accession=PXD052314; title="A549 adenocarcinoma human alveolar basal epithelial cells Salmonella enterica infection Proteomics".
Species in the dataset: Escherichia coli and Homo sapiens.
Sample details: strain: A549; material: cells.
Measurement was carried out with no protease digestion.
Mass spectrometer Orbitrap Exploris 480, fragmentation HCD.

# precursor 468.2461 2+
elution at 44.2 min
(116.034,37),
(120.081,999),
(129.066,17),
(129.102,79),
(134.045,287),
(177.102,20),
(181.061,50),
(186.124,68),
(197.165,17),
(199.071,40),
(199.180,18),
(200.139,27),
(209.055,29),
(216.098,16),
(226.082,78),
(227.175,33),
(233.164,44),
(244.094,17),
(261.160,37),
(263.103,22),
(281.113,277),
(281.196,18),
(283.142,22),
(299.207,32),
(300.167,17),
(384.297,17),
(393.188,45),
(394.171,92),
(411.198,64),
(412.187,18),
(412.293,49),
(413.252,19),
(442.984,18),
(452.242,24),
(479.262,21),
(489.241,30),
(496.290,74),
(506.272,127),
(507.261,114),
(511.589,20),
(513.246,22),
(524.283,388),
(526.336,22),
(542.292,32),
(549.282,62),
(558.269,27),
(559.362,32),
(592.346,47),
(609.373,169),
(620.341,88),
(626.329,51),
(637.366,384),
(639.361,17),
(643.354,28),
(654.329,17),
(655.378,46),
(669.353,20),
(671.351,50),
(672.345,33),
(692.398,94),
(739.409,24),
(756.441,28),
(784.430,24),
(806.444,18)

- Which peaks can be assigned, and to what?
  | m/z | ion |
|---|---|
| 134.045 | y1 |
| 281.113 | y2 |
| 692.398 | y6 |
| 806.444 | y7 |
| 244.094 | b2 |
| 542.292 | b5 |
| 655.378 | b6 |
| 116.034 | y1-H2O |
| 263.103 | y2-H2O |
| 226.082 | b2-H2O |
| 411.198 | b4-H2O |
| 412.187 | b4-NH3 |
| 524.283 | b5-H2O |
| 637.366 | b6-H2O |
| 784.430 | b7-H2O |
| 216.098 | a2 |
| 186.124 | GK internal |
| 199.180 | IL-CO internal |
| 227.175 | IL internal |
| 233.164 | LF-CO internal |
| 261.160 | LF internal |
| 299.207 | GKI internal |
| 300.167 | NGK internal |
| 412.293 | GKIL internal |
| 413.252 | NGKI internal |
| 120.081 | imm F |

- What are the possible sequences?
  ENGKILFD
Match probability: 99%

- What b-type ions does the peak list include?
  b2, b5 and b6.

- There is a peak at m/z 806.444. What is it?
  It is y7 at m/z 806.444: the last 7 residues (NGKILFD), charge 1+.

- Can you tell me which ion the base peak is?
  The annotation at m/z 120.081 is imm F, which stands for the immonium ion of phenylalanine.

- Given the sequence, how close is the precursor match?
  The calculated value is m/z 468.2453, and the resulting error is +1.8 ppm.